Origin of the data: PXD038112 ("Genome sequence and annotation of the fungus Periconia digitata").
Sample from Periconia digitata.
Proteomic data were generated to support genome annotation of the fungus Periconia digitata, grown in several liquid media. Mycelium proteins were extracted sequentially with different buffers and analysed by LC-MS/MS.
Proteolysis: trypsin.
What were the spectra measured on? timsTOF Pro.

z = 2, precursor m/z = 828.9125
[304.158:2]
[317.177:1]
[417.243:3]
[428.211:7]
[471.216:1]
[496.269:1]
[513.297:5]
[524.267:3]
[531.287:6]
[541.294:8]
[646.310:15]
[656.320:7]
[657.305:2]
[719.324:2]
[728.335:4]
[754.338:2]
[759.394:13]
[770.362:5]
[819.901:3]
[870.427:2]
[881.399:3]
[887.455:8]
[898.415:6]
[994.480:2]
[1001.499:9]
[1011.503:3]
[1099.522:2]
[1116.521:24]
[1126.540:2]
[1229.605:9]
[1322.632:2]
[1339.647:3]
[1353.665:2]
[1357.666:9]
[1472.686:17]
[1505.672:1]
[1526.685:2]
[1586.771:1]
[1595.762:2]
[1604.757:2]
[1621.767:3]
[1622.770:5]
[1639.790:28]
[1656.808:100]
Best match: ALDQLDNQLDNLER, confident
Calculated mass: 1655.8115 Da; Share of listed intensity explained: 83%; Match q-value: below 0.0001; From protein: t-SNARE coiled-coil homology domain-containing protein (PDIGIT_LOCUS8961, A0A9W4UG63); Position in protein: 73-86; Organism: Periconia digitata
Annotation:
- y2, 304.16
- y3, 417.24
- y4, 531.29
- y5, 646.31
- y6, 759.39
- y7, 887.46
- y8, 1001.50
- y9, 1116.52
- y10, 1229.61
- y11, 1357.67
- y12, 1472.69
- b4, 428.21
- b5, 541.29
- b6, 656.32
- b7, 770.36
- b8, 898.42
- b9, 1011.50
- b10, 1126.54
- b12, 1353.67
- y7-NH3, 870.43
- y11-H2O, 1339.65
- y12-NH3²⁺, 728.34
- b5-NH3, 524.27
- b8-NH3, 881.40
- b9-NH3, 994.48
- a5, 513.30
- precursor-H2O²⁺, 819.90
- precursor, 1656.81
- int QLDN, 471.22